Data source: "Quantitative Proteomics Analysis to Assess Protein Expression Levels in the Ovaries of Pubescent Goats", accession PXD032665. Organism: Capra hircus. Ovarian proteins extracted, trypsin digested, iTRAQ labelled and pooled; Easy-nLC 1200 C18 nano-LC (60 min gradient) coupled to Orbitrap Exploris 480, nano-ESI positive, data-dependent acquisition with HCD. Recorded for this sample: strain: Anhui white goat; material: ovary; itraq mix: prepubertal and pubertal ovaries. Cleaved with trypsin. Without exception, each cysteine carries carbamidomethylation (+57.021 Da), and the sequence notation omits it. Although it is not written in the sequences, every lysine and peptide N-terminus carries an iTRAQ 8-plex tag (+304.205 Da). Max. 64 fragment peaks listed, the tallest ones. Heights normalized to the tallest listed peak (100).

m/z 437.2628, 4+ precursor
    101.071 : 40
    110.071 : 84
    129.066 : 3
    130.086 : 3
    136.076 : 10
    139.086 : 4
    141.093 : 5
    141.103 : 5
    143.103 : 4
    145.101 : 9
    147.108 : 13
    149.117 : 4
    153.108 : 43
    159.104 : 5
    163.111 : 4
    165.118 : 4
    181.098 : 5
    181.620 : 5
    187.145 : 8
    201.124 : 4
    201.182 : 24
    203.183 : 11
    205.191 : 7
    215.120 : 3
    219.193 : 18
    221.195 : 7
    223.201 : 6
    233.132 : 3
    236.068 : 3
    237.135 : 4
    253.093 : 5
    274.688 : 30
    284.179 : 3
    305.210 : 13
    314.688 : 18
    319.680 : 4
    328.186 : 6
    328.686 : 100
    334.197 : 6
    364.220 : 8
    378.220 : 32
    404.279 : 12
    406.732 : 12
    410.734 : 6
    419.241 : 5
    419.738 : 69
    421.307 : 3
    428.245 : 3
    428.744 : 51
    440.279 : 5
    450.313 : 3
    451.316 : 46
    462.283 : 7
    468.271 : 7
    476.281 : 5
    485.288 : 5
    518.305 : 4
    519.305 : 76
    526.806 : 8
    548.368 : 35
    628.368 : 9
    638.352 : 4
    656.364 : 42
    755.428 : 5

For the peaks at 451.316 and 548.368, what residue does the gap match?
The gap comes to 97.052. The residue that fits is proline (P), residue mass 97.053.

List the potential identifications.
1. VN(deam)HVTLTQPK: firm

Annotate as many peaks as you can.
101.071 imm Q | 110.071 imm H | 201.124 internal VT | 237.135 internal HV | 253.093 internal N(deam)H | 274.688 y2++ | 305.210 tag ion | 319.680 b3-H2O++ | 328.686 b3++ | 378.220 b4++ | 404.279 b1 | 419.738 b5-H2O++ | 428.744 b5++ | 451.316 y1 | 476.281 b6-H2O++ | 485.288 b6++ | 519.305 b2 | 526.806 b7-H2O++ | 548.368 y2 | 628.368 a3 | 638.352 b3-H2O | 656.364 b3 | 755.428 b4